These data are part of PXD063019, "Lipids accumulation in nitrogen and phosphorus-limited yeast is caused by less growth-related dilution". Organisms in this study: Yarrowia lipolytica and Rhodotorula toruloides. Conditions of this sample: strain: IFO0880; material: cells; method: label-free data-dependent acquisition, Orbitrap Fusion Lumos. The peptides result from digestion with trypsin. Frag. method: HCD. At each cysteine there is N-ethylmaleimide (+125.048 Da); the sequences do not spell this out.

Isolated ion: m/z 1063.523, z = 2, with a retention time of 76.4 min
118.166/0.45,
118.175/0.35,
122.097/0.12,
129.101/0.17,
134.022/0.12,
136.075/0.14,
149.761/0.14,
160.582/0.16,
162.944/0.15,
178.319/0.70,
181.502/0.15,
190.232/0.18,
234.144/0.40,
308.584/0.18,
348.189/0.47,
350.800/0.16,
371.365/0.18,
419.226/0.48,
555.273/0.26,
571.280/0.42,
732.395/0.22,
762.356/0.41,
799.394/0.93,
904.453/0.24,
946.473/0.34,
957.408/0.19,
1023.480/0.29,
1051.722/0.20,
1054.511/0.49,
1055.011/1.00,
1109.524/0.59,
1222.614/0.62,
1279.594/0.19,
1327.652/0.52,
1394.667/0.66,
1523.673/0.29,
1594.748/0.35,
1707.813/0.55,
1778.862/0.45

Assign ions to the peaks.
234.144 -> y2 | 348.189 -> y3 | 419.226 -> y4 | 732.395 -> y7 | 904.453 -> y9 | 1327.652 -> y12 | 571.280 -> b5 | 799.394 -> b7 | 946.473 -> b8 | 1109.524 -> b9 | 555.273 -> b9++ | 1222.614 -> b10 | 1394.667 -> b12 | 1523.673 -> b13 | 762.356 -> b13++ | 1594.748 -> b14 | 1707.813 -> b15 | 1778.862 -> b16 | 129.101 -> y1-H2O | 1054.511 -> precursor-H2O++ | 1055.011 -> precursor-NH3++ | 136.075 -> immonium Y

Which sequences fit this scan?
RGIEDLDFYIGDEALANSK 99%